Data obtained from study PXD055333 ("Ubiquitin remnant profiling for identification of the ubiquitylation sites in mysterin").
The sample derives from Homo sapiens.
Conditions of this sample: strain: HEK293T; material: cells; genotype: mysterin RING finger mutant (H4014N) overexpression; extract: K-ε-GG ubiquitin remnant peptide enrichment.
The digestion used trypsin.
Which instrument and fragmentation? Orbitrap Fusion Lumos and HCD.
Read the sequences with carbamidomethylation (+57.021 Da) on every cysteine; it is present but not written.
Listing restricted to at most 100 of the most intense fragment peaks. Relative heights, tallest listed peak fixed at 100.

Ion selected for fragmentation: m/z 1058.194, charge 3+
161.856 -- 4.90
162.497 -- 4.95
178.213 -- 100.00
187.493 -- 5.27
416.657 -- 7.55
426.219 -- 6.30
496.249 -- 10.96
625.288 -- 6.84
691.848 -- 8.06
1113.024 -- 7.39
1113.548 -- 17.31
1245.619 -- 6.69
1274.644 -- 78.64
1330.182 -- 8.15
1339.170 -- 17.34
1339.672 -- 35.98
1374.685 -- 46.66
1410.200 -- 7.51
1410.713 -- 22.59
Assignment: AGGPAAAEPLLAAEK(gg)AEEPGDRPAEEWLGR 60%
Annotated peaks:
mz,ion
691.85,y12(2+)
1113.02,y19(2+)
1274.64,y22(2+)
1339.17,y23(2+)
1374.69,y24(2+)
1410.20,y25(2+)
496.25,b7
625.29,b8
1330.18,y23-H2O(2+)
1339.67,y23(2+) M+1
1410.71,y25(2+) M+1